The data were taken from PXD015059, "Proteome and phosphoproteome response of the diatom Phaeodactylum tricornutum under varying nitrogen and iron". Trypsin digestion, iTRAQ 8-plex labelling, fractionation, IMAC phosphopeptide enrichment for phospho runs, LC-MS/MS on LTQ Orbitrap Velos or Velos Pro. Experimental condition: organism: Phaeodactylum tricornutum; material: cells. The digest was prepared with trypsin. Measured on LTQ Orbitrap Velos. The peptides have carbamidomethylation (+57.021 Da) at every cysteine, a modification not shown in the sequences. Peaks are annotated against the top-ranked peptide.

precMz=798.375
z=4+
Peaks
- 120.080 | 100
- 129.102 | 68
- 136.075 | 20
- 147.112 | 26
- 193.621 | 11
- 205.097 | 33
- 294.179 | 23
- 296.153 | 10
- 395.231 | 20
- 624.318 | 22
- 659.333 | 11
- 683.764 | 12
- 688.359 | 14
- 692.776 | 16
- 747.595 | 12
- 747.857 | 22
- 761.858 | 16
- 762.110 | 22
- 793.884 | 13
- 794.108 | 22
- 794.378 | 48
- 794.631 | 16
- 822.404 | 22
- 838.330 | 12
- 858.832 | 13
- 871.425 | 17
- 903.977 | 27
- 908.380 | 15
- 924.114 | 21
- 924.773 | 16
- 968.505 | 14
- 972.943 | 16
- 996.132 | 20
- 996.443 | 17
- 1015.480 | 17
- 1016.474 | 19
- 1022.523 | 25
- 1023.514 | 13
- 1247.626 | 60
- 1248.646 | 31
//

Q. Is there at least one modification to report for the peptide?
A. Negative.

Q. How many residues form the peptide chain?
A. Its length is 26 residues.

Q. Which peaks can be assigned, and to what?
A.
147.112: y1+
294.179: y2+
395.231: y3+
659.333: y5+
822.404: y6+
1022.523: y8+
1247.626: y10+
624.318: y10++
688.359: y11++
903.977: y15++
968.505: y16++
924.114: y22+++
996.132: y24+++
205.097: b2+
838.330: b7+
692.776: b11++
908.380: b15++
1015.480: b25+++
129.102: y1-H2O+
683.764: b11-H2O++
793.884: precursor-H2O++++
794.108: precursor-NH3++++
120.080: imm(F)
136.075: imm(Y)

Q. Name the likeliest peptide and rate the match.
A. FGSECKECEKEGQFVKPQTVYTYTFK
Estimated probability: 0.99

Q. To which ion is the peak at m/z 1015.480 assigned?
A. At m/z 1015.480: b25+++, corresponding to the first 25 residues (FGSECKECEKEGQFVKPQTVYTYTF), charge 3+.

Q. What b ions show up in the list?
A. b2, b7, b11, b15 and b25.

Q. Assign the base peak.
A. Peak at m/z 120.080, assigned imm(F): the immonium ion of phenylalanine.

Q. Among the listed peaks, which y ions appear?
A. y1, y2, y3, y5, y6, y8, y10, y11, y15, y16, y22 and y24.